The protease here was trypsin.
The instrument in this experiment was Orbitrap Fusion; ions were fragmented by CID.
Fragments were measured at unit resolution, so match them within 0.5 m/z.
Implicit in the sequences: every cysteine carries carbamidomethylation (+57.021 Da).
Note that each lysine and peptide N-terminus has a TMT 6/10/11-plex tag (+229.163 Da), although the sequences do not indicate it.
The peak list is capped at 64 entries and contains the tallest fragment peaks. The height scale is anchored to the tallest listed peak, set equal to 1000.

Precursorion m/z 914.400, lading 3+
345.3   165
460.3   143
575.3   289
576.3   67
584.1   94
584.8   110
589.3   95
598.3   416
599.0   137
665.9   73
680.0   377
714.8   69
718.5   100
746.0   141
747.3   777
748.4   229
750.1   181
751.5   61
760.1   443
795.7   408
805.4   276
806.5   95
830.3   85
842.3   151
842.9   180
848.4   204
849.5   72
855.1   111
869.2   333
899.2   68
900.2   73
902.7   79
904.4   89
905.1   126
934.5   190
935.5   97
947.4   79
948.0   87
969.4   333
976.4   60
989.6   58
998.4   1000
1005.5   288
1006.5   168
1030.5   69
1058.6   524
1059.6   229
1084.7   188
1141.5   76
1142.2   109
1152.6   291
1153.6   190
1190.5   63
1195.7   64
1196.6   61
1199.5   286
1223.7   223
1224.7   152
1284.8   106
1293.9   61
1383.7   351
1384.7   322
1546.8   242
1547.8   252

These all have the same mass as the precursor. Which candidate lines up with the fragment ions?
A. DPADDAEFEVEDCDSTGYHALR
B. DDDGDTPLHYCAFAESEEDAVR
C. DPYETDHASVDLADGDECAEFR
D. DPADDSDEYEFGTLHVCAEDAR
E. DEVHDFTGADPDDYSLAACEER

The peptide is DDDGDTPLHYCAFAESEEDAVR (B). b and y ions with a match: 4 for A, 29 for B, 5 for C, 4 for D and 7 for E.

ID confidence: secure, 99%
Fragment annotation: {"345.3": "y3 or b1", "460.3": "b2 or y4", "575.3": "b3", "576.3": "b3 13C", "589.3": "y5", "598.3": "b9 2+", "665.9": "y17 3+", "680.0": "b10 2+", "718.5": "y6", "747.3": "b5", "748.4": "b5 13C", "760.1": "b11 2+", "795.7": "b12 2+", "805.4": "y7", "806.5": "y7 13C", "830.3": "b6-H2O", "842.3": "y14 2+", "848.4": "b6", "849.5": "b6 13C", "869.2": "b13 2+", "899.2": "y15 2+", "904.4": "b14 2+", "934.5": "y8", "935.5": "y8 13C", "947.4": "y16 2+", "969.4": "b15 2+", "998.4": "y17 2+", "1005.5": "y9", "1006.5": "y9 13C", "1058.6": "b8", "1059.6": "b8 13C", "1152.6": "y10", "1153.6": "y10 13C", "1195.7": "b9", "1196.6": "b9 13C", "1199.5": "y21 2+ or b19 2+", "1223.7": "y11", "1224.7": "y11 13C", "1383.7": "y12", "1384.7": "y12 13C", "1546.8": "y13", "1547.8": "y13 13C"}